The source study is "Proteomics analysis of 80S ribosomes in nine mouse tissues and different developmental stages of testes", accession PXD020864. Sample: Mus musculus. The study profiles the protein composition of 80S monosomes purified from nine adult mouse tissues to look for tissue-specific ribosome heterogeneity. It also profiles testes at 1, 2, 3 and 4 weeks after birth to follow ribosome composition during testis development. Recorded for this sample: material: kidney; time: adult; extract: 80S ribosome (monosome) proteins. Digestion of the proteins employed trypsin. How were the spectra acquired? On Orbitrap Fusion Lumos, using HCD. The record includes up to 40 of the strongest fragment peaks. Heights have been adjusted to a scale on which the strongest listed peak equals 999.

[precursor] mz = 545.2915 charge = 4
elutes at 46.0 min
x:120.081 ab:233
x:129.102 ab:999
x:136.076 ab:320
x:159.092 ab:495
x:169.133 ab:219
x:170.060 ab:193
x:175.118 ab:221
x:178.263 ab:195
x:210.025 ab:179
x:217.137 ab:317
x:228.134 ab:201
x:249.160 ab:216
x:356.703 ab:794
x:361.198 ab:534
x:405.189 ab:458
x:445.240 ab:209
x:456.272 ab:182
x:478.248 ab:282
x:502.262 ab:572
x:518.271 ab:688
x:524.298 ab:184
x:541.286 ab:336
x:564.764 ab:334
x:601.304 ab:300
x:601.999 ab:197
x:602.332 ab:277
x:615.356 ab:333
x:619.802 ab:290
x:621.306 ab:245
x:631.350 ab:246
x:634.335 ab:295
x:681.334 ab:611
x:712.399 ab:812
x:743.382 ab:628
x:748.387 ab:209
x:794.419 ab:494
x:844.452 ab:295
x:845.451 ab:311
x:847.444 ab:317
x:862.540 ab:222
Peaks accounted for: y1 175.118 | y2 361.198 | y6 743.382 | y15^3 601.999 | y14-NH3^2 845.451 | b6-H2O 681.334 | b7-H2O 794.419 | Imm-W 159.092 | y15^3 M+1 602.332
Top hit: WTSPQVIKETHKPLGDWR - tentative
Neutral mass: 2177.137 Da